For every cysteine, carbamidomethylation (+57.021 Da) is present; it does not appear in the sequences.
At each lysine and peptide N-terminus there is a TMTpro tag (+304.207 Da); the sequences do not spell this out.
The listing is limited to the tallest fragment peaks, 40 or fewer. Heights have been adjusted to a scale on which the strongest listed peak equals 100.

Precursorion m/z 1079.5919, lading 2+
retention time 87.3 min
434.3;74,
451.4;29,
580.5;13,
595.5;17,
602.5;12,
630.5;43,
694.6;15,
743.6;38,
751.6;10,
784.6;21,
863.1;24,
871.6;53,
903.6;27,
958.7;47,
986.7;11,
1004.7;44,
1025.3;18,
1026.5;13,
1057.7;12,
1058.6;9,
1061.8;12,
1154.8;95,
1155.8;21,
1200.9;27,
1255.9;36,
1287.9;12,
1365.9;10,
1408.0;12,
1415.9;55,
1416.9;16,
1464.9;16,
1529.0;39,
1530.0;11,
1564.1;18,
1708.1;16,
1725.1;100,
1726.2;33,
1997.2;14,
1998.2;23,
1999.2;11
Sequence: EPVICTPVSSGFEK 99%
PTMs: only the fixed ones
Precursor mass error: +2.6 ppm
Backbone bonds with an ion: 11 of 13
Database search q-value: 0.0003
Protein match: Gem-associated protein 5 (GEMIN5, Q8TEQ6)
Location: 802-815
Species: Homo sapiens
Neutral mass: 2157.169 Da
Ion assignments:
  451.4 y1
  580.5 y2
  784.6 y4
  871.6 y5
  958.7 y6
  1057.7 y7
  1154.8 y8
  1255.9 y9
  1415.9 y10
  1529.0 y11
  1725.1 y13
  863.1 y13^2
  434.3 b1
  630.5 b3
  743.6 b4
  903.6 b5
  1004.7 b6
  1200.9 b8
  1287.9 b9
  1708.1 b13
  986.7 b6-H2O
  602.5 a3
  1058.6 y7 iso1
  1155.8 y8 iso1
  1416.9 y10 iso1
  1530.0 y11 iso1
  1726.2 y13 iso1

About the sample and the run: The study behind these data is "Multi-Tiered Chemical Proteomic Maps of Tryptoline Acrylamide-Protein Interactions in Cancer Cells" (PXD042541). The sample is from Homo sapiens. Human cancer cells treated with alkynylated stereoprobes; labelled proteins enriched and analysed by multiplexed chemoproteomic LC-MS/MS on Orbitrap Fusion/Eclipse. The sample was digested using trypsin. These are CID spectra. Low-resolution MS/MS; allow 0.5 m/z on fragment masses.